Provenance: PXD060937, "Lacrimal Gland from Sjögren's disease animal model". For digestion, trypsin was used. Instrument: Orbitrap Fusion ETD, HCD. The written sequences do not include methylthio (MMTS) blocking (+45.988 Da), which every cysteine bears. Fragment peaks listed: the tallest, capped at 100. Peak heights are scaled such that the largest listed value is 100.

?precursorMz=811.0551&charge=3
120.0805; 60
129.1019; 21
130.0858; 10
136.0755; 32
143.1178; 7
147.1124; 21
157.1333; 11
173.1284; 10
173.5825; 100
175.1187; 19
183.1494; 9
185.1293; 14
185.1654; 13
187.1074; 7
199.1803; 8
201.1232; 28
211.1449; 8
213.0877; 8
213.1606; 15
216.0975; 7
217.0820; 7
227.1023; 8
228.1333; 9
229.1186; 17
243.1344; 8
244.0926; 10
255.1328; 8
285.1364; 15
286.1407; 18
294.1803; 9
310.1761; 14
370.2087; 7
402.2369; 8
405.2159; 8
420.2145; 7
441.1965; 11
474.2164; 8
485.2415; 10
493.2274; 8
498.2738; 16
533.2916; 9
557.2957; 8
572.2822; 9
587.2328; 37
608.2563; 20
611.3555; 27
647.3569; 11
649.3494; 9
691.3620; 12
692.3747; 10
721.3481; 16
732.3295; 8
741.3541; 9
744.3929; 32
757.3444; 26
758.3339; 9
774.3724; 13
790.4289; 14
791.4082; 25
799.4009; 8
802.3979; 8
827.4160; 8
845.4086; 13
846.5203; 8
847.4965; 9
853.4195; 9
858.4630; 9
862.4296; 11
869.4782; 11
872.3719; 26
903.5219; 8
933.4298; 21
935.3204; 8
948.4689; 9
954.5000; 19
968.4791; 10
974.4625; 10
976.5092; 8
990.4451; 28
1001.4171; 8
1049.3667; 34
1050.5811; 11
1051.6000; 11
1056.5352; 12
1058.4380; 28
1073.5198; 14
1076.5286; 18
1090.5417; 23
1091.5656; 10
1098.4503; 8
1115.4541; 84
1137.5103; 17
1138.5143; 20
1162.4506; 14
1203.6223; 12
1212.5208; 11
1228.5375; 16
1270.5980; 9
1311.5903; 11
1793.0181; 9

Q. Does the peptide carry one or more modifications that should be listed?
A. Modifications to report: none.

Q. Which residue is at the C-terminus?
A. The residue is lysine (K).

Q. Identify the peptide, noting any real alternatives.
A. IDTYLNAALDLLGGEDGLCQYK
Conf.: secure

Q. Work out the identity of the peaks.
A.
ion	m/z
y1-H2O	129.1019
y1-NH3	130.0858
Imm-Y	136.0755
y1	147.1124
a2	201.1232
LGG internal	228.1333
b2	229.1186
GGE internal	244.0926
DGL internal	286.1407
y2	310.1761
LNAA internal	370.2087
b4	493.2274
y4	587.2328
y6	757.3444
b7-NH3	774.3724
b7	791.4082
b8-NH3	845.4086
b8	862.4296
y7	872.3719
y8	1001.4171
y9	1058.4380
b10-NH3	1073.5198
b10	1090.5417
y10	1115.4541
b11	1203.6223
y11	1228.5375
Probable second peptide in the scan: FHTVIDGECSEIFLVADKTEK, charge 3, m/z 809.73; its peaks: b2 285.1364, y6 691.3620, y7 790.4289, y8 903.5219, y9 1050.5811